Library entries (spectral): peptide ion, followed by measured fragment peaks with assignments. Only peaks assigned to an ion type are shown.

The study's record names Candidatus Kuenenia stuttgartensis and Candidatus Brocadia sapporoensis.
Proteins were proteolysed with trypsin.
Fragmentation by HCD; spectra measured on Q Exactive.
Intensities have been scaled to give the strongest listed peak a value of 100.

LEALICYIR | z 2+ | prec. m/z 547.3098
84.045 ... 5 (immonium E-H2O)
86.097 ... 100 (immonium L/I)
102.056 ... 6 (immonium E)
112.088 ... 1 (immonium R-NH3)
136.076 ... 11 (immonium Y)
157.134 ... 6 (int. AL-CO)
158.093 ... 2 (y1-NH3)
173.093 ... 1 (int. EA-CO)
175.120 ... 13 (y1)
185.129 ... 4 (int. AL)
199.181 ... 2 (int. LI-CO)
201.088 ... 2 (int. EA)
215.140 ... 25 (a2)
217.100 ... 2 (int. IC)
227.176 ... 2 (int. LI)
243.135 ... 25 (b2)
271.177 ... 3 (y2-NH3)
296.161 ... 1 (b3-H2O)
298.214 ... 1 (int. ALI)
314.172 ... 12 (b3)
330.185 ... 1 (int. LIC)
380.165 ... 2 (int. ICY)
434.244 ... 2 (y3-NH3)
451.268 ... 1 (y3)
537.250 ... 1 (y4-NH3)
554.277 ... 11 (y4)
667.362 ... 13 (y5)
780.448 ... 6 (y6)
851.484 ... 18 (y7)
980.524 ... 4 (y8)
Chance of being right: 99%

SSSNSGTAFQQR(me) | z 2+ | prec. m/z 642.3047
101.072 ... 6 (immonium Q)
120.082 ... 5 (immonium F)
147.077 ... 52 (a2)
157.061 ... 43 (b2-H2O)
172.109 ... 7 (y1-NH3)
174.088 ... 13 (int. SN-CO)
175.072 ... 53 (b2)
184.072 ... 9 (int. SN-H2O)
189.135 ... 22 (y1)
202.083 ... 49 (int. SN)
219.114 ... 3 (int. AF)
244.094 ... 35 (b3-H2O)
262.104 ... 4 (b3)
271.104 ... 11 (int. SSN-H2O)
276.134 ... 4 (int. FQ)
289.116 ... 15 (int. SSN)
300.167 ... 16 (y2-NH3)
317.194 ... 33 (y2)
358.137 ... 9 (b4-H2O)
359.124 ... 3 (b4-NH3)
376.150 ... 5 (b4)
427.246 ... 3 (y3-H2O)
428.227 ... 9 (y3-NH3)
445.174 ... 3 (b5-H2O)
445.253 ... 40 (y3)
445.729 ... 9 (y8-H2O(2+))
463.181 ... 7 (b5)
575.296 ... 8 (y4-NH3)
592.323 ... 73 (y4)
646.335 ... 5 (y5-NH3)
663.359 ... 77 (y5)
747.385 ... 3 (y6-NH3)
764.408 ... 41 (y6)
803.418 ... 9 (y7-H2O)
821.430 ... 100 (y7)
890.449 ... 13 (y8-H2O)
908.462 ... 71 (y8)
1004.495 ... 5 (y9-H2O)
1005.482 ... 12 (y9-NH3)
1022.505 ... 24 (y9)
1092.507 ... 11 (y10-NH3)
1109.541 ... 13 (y10)
Chance of being right: 90%